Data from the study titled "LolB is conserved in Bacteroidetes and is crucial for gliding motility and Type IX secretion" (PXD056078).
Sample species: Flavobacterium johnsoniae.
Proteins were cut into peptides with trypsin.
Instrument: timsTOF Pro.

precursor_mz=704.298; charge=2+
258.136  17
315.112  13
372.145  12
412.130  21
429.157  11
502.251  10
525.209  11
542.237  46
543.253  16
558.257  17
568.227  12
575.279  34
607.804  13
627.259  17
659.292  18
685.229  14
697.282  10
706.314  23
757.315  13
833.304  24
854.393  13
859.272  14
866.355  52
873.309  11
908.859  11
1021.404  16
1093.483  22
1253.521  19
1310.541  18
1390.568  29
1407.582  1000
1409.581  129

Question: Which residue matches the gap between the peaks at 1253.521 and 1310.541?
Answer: The residue matching the gap of 57.020 is glycine (G), residue mass 57.021.

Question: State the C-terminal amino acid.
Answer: That is lysine (K).

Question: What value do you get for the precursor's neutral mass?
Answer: 1406.581 Da, the result of (m/z minus 1.00728) times 2.

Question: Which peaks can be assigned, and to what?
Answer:
m/z 575.279: y5
m/z 706.314: y6 +M
m/z 866.355: y7 +C[Carbamidomethyl]
m/z 1093.483: y9 +NL
m/z 1253.521: y10 +C[Carbamidomethyl]
m/z 627.259: y10(2+)
m/z 1310.541: y11 +G
m/z 315.112: b3 +PGC[Carbamidomethyl]
m/z 429.157: b4 +N
m/z 542.237: b5 +L
m/z 833.304: b7 +C[Carbamidomethyl]M
m/z 558.257: y5-NH3
m/z 412.130: b4-NH3
m/z 525.209: b5-NH3
m/z 873.309: b8-NH3
m/z 1407.582: prec

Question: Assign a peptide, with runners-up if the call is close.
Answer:
* PGC[Carbamidomethyl]NLC[Carbamidomethyl]MGNQEK | very high, 99%

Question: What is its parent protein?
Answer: Aconitate hydratase (BKM63_10900, A0A1J7BU63), residues 838 to 849 (not unique: other genes encoding it, 1).

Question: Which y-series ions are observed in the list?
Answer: y5, y6, y7, y9, y10 and y11.